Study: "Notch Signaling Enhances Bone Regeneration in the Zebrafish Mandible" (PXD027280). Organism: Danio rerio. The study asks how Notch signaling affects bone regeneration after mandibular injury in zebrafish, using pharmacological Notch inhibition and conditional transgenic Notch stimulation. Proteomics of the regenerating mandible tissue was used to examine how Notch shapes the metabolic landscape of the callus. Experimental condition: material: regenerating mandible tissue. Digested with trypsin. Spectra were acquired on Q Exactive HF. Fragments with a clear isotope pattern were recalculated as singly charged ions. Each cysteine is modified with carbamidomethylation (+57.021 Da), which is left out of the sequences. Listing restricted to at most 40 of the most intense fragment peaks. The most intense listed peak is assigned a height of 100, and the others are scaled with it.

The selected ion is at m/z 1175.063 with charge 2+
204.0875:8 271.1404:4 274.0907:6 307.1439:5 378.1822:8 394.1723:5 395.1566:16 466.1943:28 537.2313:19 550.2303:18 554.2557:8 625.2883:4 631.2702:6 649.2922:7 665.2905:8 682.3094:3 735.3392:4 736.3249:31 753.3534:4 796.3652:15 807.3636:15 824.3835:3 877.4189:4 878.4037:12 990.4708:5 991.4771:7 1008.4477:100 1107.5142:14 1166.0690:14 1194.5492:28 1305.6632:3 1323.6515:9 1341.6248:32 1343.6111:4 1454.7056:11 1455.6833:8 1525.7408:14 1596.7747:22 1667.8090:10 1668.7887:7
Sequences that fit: {"QPADAAQAAALFSVPDFVGDACK": "almost certain"}
Elemental formula: C103H157N27O34S | Theoretical neutral mass: 2348.1107 Da | Explained intensity: 90% | Bonds covered: 14 of 22 | Neutral mass: 2348.111 Da | Order taken from the database: Q1-A6, P15-D16, G19-D20, C22-K23
Fragment matches: 271.1404 internal AAQ | 307.1439 y_2 | 378.1822 y_3 | 394.1723 b_4-H2O | 395.1566 b_4-NH3 | 466.1943 b_5-NH3 | 537.2313 b_6-NH3 | 550.2303 y_5 | 554.2557 b_6 | 631.2702 internal PDFVGD | 649.2922 y_6 | 665.2905 b_7-NH3 | 682.3094 b_7 | 735.3392 b_8-H2O | 736.3249 b_8-NH3 | 753.3534 b_8 | 796.3652 y_7 | 807.3636 b_9-NH3 | 824.3835 b_9 | 877.4189 b_10-H2O | 878.4037 b_10-NH3 | 991.4771 b_11-NH3 | 1008.4477 y_9 | 1107.5142 y_10 | 1166.0690 precursor-H2O 2+ | 1194.5492 y_11 | 1341.6248 y_12 | 1454.7056 y_13 | 1525.7408 y_14 | 1596.7747 y_15 | 1667.8090 y_16